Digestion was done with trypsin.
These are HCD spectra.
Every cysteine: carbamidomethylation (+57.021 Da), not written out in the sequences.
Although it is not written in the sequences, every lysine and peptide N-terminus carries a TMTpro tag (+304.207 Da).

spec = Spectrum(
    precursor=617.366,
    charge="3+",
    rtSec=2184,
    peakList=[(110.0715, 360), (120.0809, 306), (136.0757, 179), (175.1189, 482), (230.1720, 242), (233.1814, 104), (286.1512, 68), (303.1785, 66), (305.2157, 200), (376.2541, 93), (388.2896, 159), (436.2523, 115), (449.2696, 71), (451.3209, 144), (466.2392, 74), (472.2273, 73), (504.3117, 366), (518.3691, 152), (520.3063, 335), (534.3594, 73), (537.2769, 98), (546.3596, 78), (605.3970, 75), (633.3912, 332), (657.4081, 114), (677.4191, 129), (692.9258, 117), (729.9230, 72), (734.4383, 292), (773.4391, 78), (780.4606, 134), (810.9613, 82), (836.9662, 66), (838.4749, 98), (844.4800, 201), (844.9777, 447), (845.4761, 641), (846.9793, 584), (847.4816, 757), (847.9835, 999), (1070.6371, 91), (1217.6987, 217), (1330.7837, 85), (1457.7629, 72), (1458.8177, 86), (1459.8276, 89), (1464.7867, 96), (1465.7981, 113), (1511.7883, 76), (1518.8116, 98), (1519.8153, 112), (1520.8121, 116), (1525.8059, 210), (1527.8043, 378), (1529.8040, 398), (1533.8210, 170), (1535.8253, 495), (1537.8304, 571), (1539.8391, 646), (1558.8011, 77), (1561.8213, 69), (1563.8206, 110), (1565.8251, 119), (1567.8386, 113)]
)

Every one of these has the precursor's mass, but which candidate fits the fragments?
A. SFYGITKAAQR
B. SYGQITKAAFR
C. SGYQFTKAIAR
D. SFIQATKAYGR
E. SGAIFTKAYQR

E, that is, SGAIFTKAYQR. Matched b and y ion counts: 5 for A, 4 for B, 5 for C, 8 for D and 14 for E.

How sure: 99%
Peak assignments: 120.0809 is imm F; 136.0757 is imm Y; 175.1189 is y1+; 286.1512 is y2-NH3+; 303.1785 is y2+; 305.2157 is tag ion; 449.2696 is b2+; 466.2392 is y3+; 520.3063 is b3+; 537.2769 is y4+; 605.3970 is a4+; 633.3912 is b4+; 657.4081 is b7++; 692.9258 is b8++; 729.9230 is y10++; 780.4606 is b5+; 1070.6371 is y6+; 1217.6987 is y7+; 1330.7837 is y8+